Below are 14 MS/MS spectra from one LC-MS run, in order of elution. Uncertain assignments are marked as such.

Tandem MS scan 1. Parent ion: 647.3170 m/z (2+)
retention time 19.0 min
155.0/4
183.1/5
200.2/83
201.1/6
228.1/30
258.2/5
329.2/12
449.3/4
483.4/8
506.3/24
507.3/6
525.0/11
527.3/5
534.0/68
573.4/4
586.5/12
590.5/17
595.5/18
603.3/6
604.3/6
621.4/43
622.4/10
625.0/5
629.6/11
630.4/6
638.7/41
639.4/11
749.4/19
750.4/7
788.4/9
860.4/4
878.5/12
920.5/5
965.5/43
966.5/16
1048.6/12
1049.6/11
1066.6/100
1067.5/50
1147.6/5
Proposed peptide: NITSEKN(deam)GSSQK, probability 98%
Modified residues: deamidation on N7; Molecular formula: C51H88N16O23; Backbone bonds with an ion: 9 of 11
Peaks accounted for: 200.2 -> a2 | 228.1 -> b2 | 258.2 -> y2-17 | 329.2 -> b3 | 449.3 -> y4 | 483.4 -> y9(2+) | 506.3 -> y5 | 507.3 -> y5 iso1 | 525.0 -> y10-18(2+) | 527.3 -> b5-18 | 534.0 -> y10(2+) | 590.5 -> y11(2+) | 603.3 -> y6-18 | 604.3 -> y6-17 | 621.4 -> y6 | 622.4 -> y6 iso1 | 638.7 -> prec-18(2+) | 749.4 -> y7 | 750.4 -> y7 iso1 | 788.4 -> b7 | 860.4 -> y8-18 | 878.5 -> y8 | 965.5 -> y9 | 966.5 -> y9 iso1 | 1048.6 -> y10-18 | 1066.6 -> y10 | 1067.5 -> y10 iso1 | 1147.6 -> b11

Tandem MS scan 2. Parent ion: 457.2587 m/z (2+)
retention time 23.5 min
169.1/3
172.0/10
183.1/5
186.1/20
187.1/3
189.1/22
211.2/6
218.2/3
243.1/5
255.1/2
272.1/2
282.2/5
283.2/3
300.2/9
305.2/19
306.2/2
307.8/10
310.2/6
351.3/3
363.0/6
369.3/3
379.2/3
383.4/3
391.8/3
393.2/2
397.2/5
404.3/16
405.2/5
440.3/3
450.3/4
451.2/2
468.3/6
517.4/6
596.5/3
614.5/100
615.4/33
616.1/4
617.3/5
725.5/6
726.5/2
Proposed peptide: GGGQPIVSAK, probability 99%
Modified residues: none; Molecular formula: C39H68N12O13; Backbone bonds with an ion: 6 of 9
Peaks accounted for: 172.0 -> b3 | 218.2 -> y2 | 272.1 -> a4 | 282.2 -> b4-18 | 300.2 -> b4 | 305.2 -> y3 | 307.8 -> y6(2+) | 369.3 -> a5 | 379.2 -> b5-18 | 397.2 -> b5 | 404.3 -> y4 | 405.2 -> y4 iso1 | 517.4 -> y5 | 596.5 -> y6-18 | 614.5 -> y6 | 615.4 -> y6 iso1 | 725.5 -> y7-17 | 726.5 -> y7-17 iso1

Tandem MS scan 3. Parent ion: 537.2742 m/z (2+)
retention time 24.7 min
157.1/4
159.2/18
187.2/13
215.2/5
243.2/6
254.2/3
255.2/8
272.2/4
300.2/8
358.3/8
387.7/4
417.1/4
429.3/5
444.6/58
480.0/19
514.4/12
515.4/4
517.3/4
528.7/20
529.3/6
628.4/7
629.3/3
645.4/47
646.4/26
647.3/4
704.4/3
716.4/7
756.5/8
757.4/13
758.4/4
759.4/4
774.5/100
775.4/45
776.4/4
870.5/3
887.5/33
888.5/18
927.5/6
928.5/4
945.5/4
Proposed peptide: N(deam)AIEMRPNK, probability 98%
Modified residues: deamidation on N1; Molecular formula: C44H76N14O15S; Backbone bonds with an ion: 7 of 8
Peaks accounted for: 159.2 -> a2 | 187.2 -> b2 | 243.2 -> y2-18 | 272.2 -> a3 | 300.2 -> b3 | 358.3 -> y3 | 387.7 -> y6(2+) | 429.3 -> b4 | 444.6 -> y7(2+) | 480.0 -> y8(2+) | 514.4 -> y4 | 515.4 -> y4 iso1 | 528.7 -> prec-18(2+) | 628.4 -> y5-17 | 629.3 -> y5-17 iso1 | 645.4 -> y5 | 646.4 -> y5 iso1 | 716.4 -> b6 | 756.5 -> y6-18 | 757.4 -> y6-17 | 758.4 -> y6-17 iso1 | 774.5 -> y6 | 775.4 -> y6 iso1 | 870.5 -> y7-17 | 887.5 -> y7 | 888.5 -> y7 iso1 | 927.5 -> b8 | 928.5 -> b8 iso1

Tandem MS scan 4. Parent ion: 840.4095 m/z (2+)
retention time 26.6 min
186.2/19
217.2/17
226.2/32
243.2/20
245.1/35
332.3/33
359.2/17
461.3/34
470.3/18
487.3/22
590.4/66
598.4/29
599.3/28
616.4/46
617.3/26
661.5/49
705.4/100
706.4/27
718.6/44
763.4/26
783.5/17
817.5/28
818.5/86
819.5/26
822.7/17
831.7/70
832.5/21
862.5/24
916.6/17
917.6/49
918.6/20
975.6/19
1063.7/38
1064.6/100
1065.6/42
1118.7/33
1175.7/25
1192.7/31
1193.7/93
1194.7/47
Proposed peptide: DENKEFVLN(deam)EEGKK, probability 99%
Modified residues: deamidation on N9; Molecular formula: C72H114N18O28; Backbone bonds with an ion: 10 of 13
Peaks accounted for: 217.2 -> a2 | 245.1 -> b2 | 332.3 -> y3 | 359.2 -> b3 | 461.3 -> y4 | 470.3 -> b4-17 | 487.3 -> b4 | 590.4 -> y5 | 598.4 -> b5-18 | 616.4 -> b5 | 661.5 -> y11(2+) | 705.4 -> y6 | 706.4 -> y6 iso1 | 718.6 -> y12(2+) | 763.4 -> b6 | 818.5 -> y7 | 819.5 -> y7 iso1 | 831.7 -> prec-18(2+) | 862.5 -> b7 | 917.6 -> y8 | 918.6 -> y8 iso1 | 975.6 -> b8 | 1064.6 -> y9 | 1065.6 -> y9 iso1 | 1175.7 -> y10-18 | 1193.7 -> y10 | 1194.7 -> y10 iso1

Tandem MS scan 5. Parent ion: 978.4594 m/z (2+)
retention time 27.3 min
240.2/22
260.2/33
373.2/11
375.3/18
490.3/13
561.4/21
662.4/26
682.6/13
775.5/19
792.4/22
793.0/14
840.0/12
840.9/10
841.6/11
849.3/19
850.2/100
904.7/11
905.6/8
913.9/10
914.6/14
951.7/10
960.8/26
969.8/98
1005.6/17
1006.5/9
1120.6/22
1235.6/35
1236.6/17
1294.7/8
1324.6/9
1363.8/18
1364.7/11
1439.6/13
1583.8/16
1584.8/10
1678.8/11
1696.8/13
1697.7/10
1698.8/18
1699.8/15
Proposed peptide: EKN(deam)GYKDDTELTADDLK, probability 98%
Modified residues: deamidation on N3; Molecular formula: C82H130N20O35; Backbone bonds with an ion: 13 of 16
Peaks accounted for: 240.2 -> b2-18 | 260.2 -> y2 | 373.2 -> b3 | 375.3 -> y3 | 490.3 -> y4 | 561.4 -> y5 | 662.4 -> y6 | 682.6 -> y12(2+) | 775.5 -> y7 | 792.4 -> y14(2+) | 850.2 -> y15(2+) | 913.9 -> y16(2+) | 969.8 -> prec-18(2+) | 1005.6 -> y9 | 1006.5 -> y9 iso1 | 1120.6 -> y10 | 1235.6 -> y11 | 1236.6 -> y11 iso1 | 1294.7 -> b11 | 1363.8 -> y12 | 1364.7 -> y12 iso1 | 1583.8 -> y14 | 1584.8 -> y14 iso1 | 1678.8 -> b15-18 | 1696.8 -> b15 | 1697.7 -> b15 iso1 | 1698.8 -> y15 | 1699.8 -> y15 iso1

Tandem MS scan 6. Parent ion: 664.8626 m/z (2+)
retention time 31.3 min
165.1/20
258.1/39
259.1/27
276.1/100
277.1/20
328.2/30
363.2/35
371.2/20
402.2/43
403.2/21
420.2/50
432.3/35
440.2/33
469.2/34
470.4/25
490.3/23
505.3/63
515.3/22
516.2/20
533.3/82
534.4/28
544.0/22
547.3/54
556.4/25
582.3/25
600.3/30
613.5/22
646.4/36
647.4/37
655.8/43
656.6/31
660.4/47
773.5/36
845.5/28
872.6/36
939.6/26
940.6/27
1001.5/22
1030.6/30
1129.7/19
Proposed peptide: QAQEVLIN(deam)GLSR, probability 98%
Modified residues: deamidation on N8; Molecular formula: C56H97N17O20; Backbone bonds with an ion: 7 of 11
Peaks accounted for: 328.2 -> b3 | 432.3 -> y4 | 440.2 -> b4-17 | 547.3 -> y5 | 556.4 -> b5 or y10-18(2+) | 655.8 -> prec-18(2+) | 660.4 -> y6 | 773.5 -> y7 | 872.6 -> y8 | 1001.5 -> y9 | 1129.7 -> y10

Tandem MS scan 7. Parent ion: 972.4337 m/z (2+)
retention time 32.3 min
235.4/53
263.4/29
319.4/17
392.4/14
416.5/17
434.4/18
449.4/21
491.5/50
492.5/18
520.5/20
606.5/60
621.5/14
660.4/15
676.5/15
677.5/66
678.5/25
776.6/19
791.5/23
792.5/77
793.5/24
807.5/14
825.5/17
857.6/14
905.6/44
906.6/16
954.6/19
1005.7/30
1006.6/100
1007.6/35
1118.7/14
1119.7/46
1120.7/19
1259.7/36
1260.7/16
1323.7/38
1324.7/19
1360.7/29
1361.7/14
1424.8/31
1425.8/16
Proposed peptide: DFEGATGM(ox)ITIDAN(deam)GDATK, probability 95%
Modified residues: oxidation on M8 and deamidation on N14; Molecular formula: C80H126N20O34S; Backbone bonds with an ion: 14 of 18
Peaks accounted for: 235.4 -> a2 | 263.4 -> b2 | 319.4 -> y3 | 392.4 -> b3 | 416.5 -> y4-18 | 434.4 -> y4 | 449.4 -> b4 | 491.5 -> y5 | 520.5 -> b5 | 606.5 -> y6 | 621.5 -> b6 | 660.4 -> b7-18 or y7-17 | 677.5 -> y7 | 792.5 -> y8 | 793.5 -> y8 iso1 | 807.5 -> b8-18 | 825.5 -> b8 | 905.6 -> y9 | 906.6 -> y9 iso1 | 1006.6 -> y10 | 1007.6 -> y10 iso1 | 1119.7 -> y11 | 1120.7 -> y11 iso1 | 1323.7 -> y13 | 1324.7 -> y13 iso1 | 1424.8 -> y14 | 1425.8 -> y14 iso1

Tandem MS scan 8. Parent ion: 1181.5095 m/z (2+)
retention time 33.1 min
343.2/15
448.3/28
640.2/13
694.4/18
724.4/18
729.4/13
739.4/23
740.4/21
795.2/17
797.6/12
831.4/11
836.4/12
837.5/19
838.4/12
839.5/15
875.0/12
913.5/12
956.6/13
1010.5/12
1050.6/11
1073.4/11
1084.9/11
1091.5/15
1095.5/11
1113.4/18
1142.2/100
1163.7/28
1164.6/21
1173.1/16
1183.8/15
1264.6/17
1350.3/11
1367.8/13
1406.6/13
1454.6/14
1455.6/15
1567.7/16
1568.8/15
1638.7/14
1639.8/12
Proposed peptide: MLVAGDHAINDMASDEEDSWR, probability 60%
Peaks accounted for: 343.2 -> y2-18 | 448.3 -> y3 | 724.4 -> b7 | 1050.6 -> y19-18(2+) | 1454.6 -> y12 | 1455.6 -> y12 iso1 | 1567.7 -> y13 | 1568.8 -> y13 iso1 | 1638.7 -> y14 | 1639.8 -> y14 iso1

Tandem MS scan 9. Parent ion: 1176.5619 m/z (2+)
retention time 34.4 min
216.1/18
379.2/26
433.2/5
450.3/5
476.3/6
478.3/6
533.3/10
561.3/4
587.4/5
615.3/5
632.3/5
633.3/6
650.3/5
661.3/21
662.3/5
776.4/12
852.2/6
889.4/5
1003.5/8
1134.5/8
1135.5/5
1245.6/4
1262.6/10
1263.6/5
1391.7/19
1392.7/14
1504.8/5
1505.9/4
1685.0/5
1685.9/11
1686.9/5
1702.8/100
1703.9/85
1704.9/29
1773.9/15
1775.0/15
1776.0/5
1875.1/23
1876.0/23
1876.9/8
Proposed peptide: TNYVTAPTIEQMNIDANTEAR, probability 99%
Modified residues: none; Molecular formula: C98H158N28O37S; Backbone bonds with an ion: 14 of 20
Peaks accounted for: 216.1 -> b2 | 379.2 -> b3 | 450.3 -> a4 | 476.3 -> y4 | 478.3 -> b4 | 561.3 -> b5-18 | 632.3 -> b6-18 | 633.3 -> b6-17 | 650.3 -> b6 | 661.3 -> y6 | 662.3 -> y6 iso1 | 776.4 -> y7 | 852.2 -> y15(2+) | 889.4 -> y8 | 1003.5 -> y9 | 1134.5 -> y10 | 1135.5 -> y10 iso1 | 1245.6 -> y11-17 | 1262.6 -> y11 | 1263.6 -> y11 iso1 | 1391.7 -> y12 | 1392.7 -> y12 iso1 | 1504.8 -> y13 | 1505.9 -> y13 iso1 | 1685.0 -> y15-18 | 1685.9 -> y15-17 | 1686.9 -> y15-17 iso1 | 1702.8 -> y15 | 1703.9 -> y15 iso1 | 1773.9 -> y16 | 1775.0 -> y16 iso1 | 1875.1 -> y17 | 1876.0 -> y17 iso1 | 1876.9 -> b17

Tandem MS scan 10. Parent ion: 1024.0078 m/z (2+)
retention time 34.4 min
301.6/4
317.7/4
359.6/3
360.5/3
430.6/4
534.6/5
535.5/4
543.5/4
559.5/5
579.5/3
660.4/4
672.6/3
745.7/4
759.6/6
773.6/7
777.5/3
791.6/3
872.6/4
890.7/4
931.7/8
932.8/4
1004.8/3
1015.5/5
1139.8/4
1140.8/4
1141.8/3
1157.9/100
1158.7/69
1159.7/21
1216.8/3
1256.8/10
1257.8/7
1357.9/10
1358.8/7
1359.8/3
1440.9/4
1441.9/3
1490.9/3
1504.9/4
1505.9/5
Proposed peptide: IN(deam)GQEM(ox)TVPEGTTILEAAR, probability 85%
Modified residues: deamidation on N2 and oxidation on M6; Molecular formula: C85H143N23O33S; Backbone bonds with an ion: 8 of 18
Peaks accounted for: 543.5 -> b5 | 559.5 -> y5 | 579.5 -> y11(2+) | 672.6 -> y6 | 773.6 -> y7 | 791.6 -> b7 | 872.6 -> b8-18 | 890.7 -> b8 | 931.7 -> y9 | 932.8 -> y9 iso1 | 1139.8 -> y11-18 | 1140.8 -> y11-17 | 1141.8 -> y11-17 iso1 | 1157.9 -> y11 | 1256.8 -> y12 | 1357.9 -> y13 | 1504.9 -> y14

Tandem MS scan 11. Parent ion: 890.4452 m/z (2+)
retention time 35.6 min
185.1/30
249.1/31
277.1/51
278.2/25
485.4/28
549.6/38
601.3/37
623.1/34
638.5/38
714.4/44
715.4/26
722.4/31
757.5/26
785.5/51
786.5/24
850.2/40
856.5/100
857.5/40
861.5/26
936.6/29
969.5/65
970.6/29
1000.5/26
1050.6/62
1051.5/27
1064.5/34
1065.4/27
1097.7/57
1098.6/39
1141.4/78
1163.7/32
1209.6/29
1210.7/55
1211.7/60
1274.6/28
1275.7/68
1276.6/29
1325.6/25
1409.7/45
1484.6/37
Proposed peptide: TAHYQLAALQFETTAN at M+1, probability 60%
Peaks accounted for: 485.4 -> b9(2+) | 549.6 -> b10(2+) | 601.3 -> b5 | 623.1 -> b11(2+) | 714.4 -> b6 | 715.4 -> b6 iso1 | 757.5 -> a7 | 785.5 -> b7 | 786.5 -> b7 iso1 | 856.5 -> b8 | 857.5 -> b8 iso1 | 969.5 -> b9 | 970.6 -> b9 iso1 | 1097.7 -> b10 | 1098.6 -> b10 iso1

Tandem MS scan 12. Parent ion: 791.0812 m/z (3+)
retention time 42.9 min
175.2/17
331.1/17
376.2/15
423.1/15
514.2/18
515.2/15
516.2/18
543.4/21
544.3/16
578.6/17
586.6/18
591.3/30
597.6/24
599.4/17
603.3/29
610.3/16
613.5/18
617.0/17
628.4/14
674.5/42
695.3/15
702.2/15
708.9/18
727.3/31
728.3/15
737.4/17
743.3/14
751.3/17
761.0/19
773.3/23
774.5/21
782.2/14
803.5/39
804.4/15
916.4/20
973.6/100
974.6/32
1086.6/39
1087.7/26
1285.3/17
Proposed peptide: SNEVLTQN(deam)GIEVIGIEASELVR, probability 70% or SNEVLTQ(deam)NGIEVIGIEASELVR, probability 10% or SN(deam)EVLTQNGIEVIGIEASELVR, probability 10%
Peaks accounted for for the first candidate: 175.2 -> y1 | 331.1 -> b3 | 516.2 -> y4 | 543.4 -> b5 | 603.3 -> y5 | 674.5 -> y6 | 743.3 -> y14(2+) | 803.5 -> y7 | 804.4 -> y7 iso1 | 916.4 -> y8 or a9 | 973.6 -> y9 | 974.6 -> y9 iso1 | 1086.6 -> y10 | 1087.7 -> y10 iso1

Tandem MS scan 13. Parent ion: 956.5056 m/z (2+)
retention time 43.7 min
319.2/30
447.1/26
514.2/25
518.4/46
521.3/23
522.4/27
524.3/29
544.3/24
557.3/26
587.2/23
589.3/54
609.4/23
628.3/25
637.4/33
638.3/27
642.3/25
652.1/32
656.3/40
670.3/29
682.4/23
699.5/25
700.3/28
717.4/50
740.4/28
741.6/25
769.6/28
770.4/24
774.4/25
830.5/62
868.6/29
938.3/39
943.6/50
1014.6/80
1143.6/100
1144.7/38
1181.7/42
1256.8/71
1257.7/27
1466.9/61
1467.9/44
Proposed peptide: VSGDSPIIEALIQAAQN(deam)GK, probability 95%
Modified residues: deamidation on N17; Molecular formula: C82H138N22O30; Backbone bonds with an ion: 11 of 18
Peaks accounted for: 319.2 -> y3 | 447.1 -> y4 | 518.4 -> y5 | 589.3 -> y6 | 628.3 -> a7 | 656.3 -> b7 | 700.3 -> y7-17 | 717.4 -> y7 | 769.6 -> b8 | 830.5 -> y8 | 943.6 -> y9 | 1014.6 -> y10 | 1143.6 -> y11 | 1144.7 -> y11 iso1 | 1256.8 -> y12 | 1257.7 -> y12 iso1 | 1466.9 -> y14 | 1467.9 -> y14 iso1

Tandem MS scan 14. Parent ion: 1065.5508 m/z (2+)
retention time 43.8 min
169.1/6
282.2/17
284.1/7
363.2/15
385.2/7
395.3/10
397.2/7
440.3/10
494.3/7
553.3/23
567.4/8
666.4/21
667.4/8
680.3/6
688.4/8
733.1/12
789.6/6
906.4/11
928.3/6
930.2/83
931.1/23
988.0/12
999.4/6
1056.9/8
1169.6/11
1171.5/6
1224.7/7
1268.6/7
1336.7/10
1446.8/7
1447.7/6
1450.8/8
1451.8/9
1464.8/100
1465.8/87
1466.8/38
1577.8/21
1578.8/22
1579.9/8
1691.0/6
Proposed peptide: GVDPALLPVVGIAPEWMSEK + a sodium ion in place of a proton (+21.982 Da) (site open), probability 90%
Peaks accounted for: 363.2 -> y3 | 440.3 -> b5 | 494.3 -> y4 | 553.3 -> b6 | 666.4 -> b7 | 667.4 -> b7 iso1 | 680.3 -> y5 | 733.1 -> y13(2+) | 789.6 -> y14(2+) | 928.3 -> y7 | 930.2 -> y17(2+) | 988.0 -> y18(2+) | 999.4 -> y8 | 1056.9 -> prec-18(2+) | 1169.6 -> y10 | 1268.6 -> y11 | 1446.8 -> y13-18 | 1450.8 -> b15 | 1451.8 -> b15 iso1 | 1464.8 -> y13 | 1465.8 -> y13 iso1 | 1577.8 -> y14 | 1578.8 -> y14 iso1 | 1691.0 -> y15

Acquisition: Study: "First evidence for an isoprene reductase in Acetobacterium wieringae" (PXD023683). Sample details: organism: enrichment culture (Acetobacterium wieringae and Comamonas sp.); material: cells; medium: H2/bicarbonate minimal medium; treatment: no isoprene; time: 10 days. Digestion protease: trypsin. Spectra were recorded on Orbitrap Fusion Lumos using HCD fragmentation. Fragment masses are of low resolution, good to about 0.5 m/z.